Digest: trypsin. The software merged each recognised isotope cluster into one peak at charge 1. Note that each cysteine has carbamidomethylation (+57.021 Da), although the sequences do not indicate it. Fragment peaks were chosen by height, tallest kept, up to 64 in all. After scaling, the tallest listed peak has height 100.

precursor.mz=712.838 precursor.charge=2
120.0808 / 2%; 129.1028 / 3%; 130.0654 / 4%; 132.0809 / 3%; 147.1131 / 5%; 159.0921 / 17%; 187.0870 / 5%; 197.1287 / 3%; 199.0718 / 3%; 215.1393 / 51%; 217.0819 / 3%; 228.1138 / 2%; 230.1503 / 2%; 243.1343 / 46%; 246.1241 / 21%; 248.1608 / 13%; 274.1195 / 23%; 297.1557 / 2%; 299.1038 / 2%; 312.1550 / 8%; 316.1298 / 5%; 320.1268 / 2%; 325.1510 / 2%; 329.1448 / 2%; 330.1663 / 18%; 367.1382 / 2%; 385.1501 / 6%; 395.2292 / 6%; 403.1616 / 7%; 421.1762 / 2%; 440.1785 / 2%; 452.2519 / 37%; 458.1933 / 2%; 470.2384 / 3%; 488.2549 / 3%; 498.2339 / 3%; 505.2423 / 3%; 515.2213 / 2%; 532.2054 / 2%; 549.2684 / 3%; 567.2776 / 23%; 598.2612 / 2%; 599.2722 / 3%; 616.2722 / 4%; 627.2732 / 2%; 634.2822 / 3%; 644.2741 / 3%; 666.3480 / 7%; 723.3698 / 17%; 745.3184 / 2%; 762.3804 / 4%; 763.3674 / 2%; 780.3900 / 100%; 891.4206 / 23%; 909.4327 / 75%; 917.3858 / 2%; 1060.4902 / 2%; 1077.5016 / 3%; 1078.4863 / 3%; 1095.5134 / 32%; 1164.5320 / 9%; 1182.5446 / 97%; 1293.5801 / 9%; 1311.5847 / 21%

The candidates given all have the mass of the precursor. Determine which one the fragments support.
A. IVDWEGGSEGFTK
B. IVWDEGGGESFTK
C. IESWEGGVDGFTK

(C)

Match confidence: 99%
Marked peaks:
m/z 120.08: F immonium
m/z 129.10: y1-H2O
m/z 147.11: y1
m/z 159.09: W immonium
m/z 199.07: int ES-H2O
m/z 215.14: a2
m/z 217.08: int ES
m/z 230.15: y2-H2O
m/z 243.13: b2
m/z 246.12: int SW-CO
m/z 248.16: y2
m/z 274.12: int SW
m/z 312.16: b3-H2O
m/z 316.13: int WE
m/z 320.13: int DGF
m/z 329.14: int GGVD
m/z 330.17: b3
m/z 385.15: int ESW-H2O
m/z 395.23: y3
m/z 403.16: int ESW
m/z 452.25: y4
m/z 498.23: b4-H2O
m/z 532.21: int ESWE
m/z 549.27: y5-H2O
m/z 567.28: y5
m/z 627.27: b5-H2O
m/z 666.35: y6
m/z 723.37: y7
m/z 762.38: y8-H2O
m/z 763.37: y8-NH3
m/z 780.39: y8
m/z 891.42: y9-H2O
m/z 909.43: y9
m/z 1077.50: y10-H2O
m/z 1078.49: y10-NH3
m/z 1095.51: y10
m/z 1164.53: y11-H2O
m/z 1182.54: y11
m/z 1293.58: y12-H2O
m/z 1311.58: y12